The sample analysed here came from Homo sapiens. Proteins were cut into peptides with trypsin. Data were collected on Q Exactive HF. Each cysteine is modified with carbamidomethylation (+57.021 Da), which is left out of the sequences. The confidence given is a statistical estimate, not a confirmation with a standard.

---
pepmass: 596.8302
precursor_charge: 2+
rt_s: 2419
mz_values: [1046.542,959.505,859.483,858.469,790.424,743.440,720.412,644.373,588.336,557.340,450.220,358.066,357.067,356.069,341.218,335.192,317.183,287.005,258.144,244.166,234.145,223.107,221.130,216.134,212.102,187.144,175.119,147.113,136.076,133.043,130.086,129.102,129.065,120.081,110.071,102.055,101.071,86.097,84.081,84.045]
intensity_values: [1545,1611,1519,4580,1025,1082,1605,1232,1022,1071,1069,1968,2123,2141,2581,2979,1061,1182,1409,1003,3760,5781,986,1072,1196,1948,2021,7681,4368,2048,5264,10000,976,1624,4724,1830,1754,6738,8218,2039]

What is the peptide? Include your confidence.
SRVTISVDTSK
Assignment confidence: very strong
Alternatives: none in contention

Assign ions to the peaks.
84.081 (imm. K-NH3); 86.097 (imm. L/I); 129.102 (y1-H2O); 130.086 (y1-NH3); 147.113 (y1); 216.134 (y2-H2O); 234.145 (y2); 317.183 (y3-H2O); 335.192 (y3); 450.220 (y4); 557.340 (b5); 644.373 (b6); 743.440 (b7); 858.469 (b8); 1046.542 (b10)

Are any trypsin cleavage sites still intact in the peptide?
1, C-terminal to R2.

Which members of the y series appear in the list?
y1, y2, y3 and y4.